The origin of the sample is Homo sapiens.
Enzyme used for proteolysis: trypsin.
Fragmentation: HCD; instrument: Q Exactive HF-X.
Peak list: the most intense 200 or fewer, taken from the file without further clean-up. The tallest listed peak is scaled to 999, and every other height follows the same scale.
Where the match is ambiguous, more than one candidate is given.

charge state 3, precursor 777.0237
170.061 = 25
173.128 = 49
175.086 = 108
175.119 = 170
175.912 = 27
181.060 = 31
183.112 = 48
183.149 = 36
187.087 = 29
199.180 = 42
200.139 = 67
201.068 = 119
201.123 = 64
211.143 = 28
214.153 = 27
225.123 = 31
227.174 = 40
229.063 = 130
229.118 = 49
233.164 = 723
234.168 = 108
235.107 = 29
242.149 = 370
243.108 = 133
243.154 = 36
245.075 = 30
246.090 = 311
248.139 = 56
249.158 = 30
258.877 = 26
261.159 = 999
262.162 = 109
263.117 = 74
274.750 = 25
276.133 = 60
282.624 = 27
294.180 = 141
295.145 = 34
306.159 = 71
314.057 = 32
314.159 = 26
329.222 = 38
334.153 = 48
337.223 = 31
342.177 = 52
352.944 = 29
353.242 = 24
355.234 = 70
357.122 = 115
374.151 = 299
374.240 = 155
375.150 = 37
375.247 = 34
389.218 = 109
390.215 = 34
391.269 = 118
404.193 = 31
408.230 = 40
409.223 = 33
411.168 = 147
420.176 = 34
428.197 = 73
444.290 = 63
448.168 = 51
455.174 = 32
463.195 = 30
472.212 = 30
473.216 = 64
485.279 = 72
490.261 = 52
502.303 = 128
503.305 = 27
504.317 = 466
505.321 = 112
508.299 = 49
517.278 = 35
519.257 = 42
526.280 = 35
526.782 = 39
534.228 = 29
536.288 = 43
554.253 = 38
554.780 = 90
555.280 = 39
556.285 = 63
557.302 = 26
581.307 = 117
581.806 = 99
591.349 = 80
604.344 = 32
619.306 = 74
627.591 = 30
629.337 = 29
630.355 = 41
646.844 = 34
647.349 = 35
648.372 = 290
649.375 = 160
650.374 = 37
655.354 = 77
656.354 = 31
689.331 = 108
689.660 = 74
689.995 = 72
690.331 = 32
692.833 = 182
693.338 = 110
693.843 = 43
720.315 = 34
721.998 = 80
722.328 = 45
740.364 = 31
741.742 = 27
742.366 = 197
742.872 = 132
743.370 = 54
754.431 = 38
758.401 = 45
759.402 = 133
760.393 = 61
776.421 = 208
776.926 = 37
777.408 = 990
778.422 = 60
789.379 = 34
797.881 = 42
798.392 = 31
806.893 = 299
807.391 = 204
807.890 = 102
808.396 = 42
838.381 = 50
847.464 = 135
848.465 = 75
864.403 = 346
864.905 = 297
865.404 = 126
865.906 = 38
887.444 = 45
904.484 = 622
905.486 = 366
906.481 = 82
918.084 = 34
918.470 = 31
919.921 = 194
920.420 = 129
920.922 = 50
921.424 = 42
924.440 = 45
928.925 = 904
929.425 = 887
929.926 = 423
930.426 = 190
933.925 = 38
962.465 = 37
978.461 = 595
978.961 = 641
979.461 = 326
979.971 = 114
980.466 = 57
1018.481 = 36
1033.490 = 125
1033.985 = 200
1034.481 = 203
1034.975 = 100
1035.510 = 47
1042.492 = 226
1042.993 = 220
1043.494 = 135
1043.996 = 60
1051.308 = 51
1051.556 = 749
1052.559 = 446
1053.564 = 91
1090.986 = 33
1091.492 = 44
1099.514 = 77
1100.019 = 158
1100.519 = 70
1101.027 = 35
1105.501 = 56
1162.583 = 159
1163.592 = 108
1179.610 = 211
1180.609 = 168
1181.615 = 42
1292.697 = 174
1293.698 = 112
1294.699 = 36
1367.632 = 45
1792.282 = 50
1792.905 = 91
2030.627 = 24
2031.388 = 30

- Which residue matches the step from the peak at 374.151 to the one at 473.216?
  They sit 99.065 apart, and that matches valine (V) (residue mass 99.068).

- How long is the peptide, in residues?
  19 amino acid residues.

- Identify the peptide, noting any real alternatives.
  MNQVEDEVFEEFCREIGVR
Estimated probability: 0.99

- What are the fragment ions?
  y1 175.119 | y4 444.290 | y8++ 490.261 | y9++ 554.780 | y10++ 619.306 | y11++ 692.833 | y12++ 742.366 | y13++ 806.893 | y14++ 864.403 | y15++ 928.925 | y16++ 978.461 | y17++ 1042.492 | y18++ 1099.514 | b2 246.090 | b3 374.151 | b4 473.216 | y11-NH3 1367.632 | y13-H2O++ 797.881 | y15-H2O++ 919.921 | y17-H2O++ 1033.490 | y17-NH3++ 1033.985 | y18-NH3++ 1090.986 | b2-NH3 229.063 | b3-NH3 357.122 | int. NQV 342.177 | y9++ 13C 555.280 | y11++ 13C 693.338 | y11++ 13C2 693.843 | y12++ 13C 742.872 | y12++ 13C2 743.370 | y13++ 13C 807.391 | y13++ 13C2 807.890 | y13++ 13C3 808.396 | y14++ 13C 864.905 | y14++ 13C2 865.404 | y14++ 13C3 865.906 | y15-H2O++ 13C 920.420 | y15-H2O++ 13C2 920.922 | y15-H2O++ 13C3 921.424 | y15++ 13C 929.425 | y15++ 13C2 929.926 | y15++ 13C3 930.426 | y16++ 13C 978.961 | y16++ 13C2 979.461 | y16++ 13C3 979.971 | y17-NH3++ 13C 1034.481 | y17-NH3++ 13C2 1034.975 | y17++ 13C 1042.993 | y17++ 13C2 1043.494 | y17++ 13C3 1043.996 | y18-NH3++ 13C 1091.492 | y18++ 13C 1100.019 | y18++ 13C2 1100.519 | y18++ 13C3 1101.027

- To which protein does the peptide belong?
  Structural maintenance of chromosomes protein 1A (SMC1A, Q14683), residues 769 to 787.

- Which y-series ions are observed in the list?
  y1, y4, y8, y9, y10, y11, y12, y13, y14, y15, y16, y17 and y18.

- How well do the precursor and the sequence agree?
  The calculated m/z equals 777.0244; accordingly, the error equals -0.9 ppm.

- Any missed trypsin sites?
  The count is 1, after R14.